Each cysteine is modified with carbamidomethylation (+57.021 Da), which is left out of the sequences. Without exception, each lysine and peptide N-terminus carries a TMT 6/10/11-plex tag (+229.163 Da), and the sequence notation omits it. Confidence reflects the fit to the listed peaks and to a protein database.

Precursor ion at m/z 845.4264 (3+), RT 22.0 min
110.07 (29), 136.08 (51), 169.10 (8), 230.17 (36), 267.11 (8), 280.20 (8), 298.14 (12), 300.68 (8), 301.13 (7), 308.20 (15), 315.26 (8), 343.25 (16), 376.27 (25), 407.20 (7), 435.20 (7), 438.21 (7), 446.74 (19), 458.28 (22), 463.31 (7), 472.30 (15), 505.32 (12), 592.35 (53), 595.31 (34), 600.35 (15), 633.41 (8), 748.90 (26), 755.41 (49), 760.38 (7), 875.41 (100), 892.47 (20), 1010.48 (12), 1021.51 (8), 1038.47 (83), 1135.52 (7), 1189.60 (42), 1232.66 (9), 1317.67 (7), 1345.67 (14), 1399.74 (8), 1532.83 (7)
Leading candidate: IEQCDYPPLPAEHYSEK
Conf.: confident
Mods: only the fixed ones
Formula: C108[13C]8H174N24[15N]2O35S
Calculated mass: 2533.2565 Da
Observed mass: 2533.257 Da
Peaks accounted for: 875.41 = b5; 1038.47 = b6; 592.35 = y3; 136.08 = immonium Y; 755.41 = y4; 1189.60 = y8; 230.17 = intact tag; 595.31 = y8^2+; 110.07 = immonium H; 748.90 = y11^2+; 376.27 = y1; 892.47 = y5; 446.74 = y5^2+; 343.25 = b1; 600.35 = b3; 472.30 = b2; 308.20 = internal PPL; 1345.67 = b9; 1010.48 = a6; 298.14 = internal PAE; 505.32 = y2; 1399.74 = y10; 169.10 = internal PA; 1021.51 = y6; 267.11 = internal EH; 315.26 = a1; 435.20 = internal PAEH; 1317.67 = a9; 301.13 = internal HY; 1135.52 = b7; 760.38 = b4

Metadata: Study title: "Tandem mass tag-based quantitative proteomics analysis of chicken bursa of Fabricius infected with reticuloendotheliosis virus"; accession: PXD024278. The sample was sourced from Gallus gallus. The enzyme used for digestion was trypsin. Fragment spectra were generated by HCD and measured on Q Exactive Plus.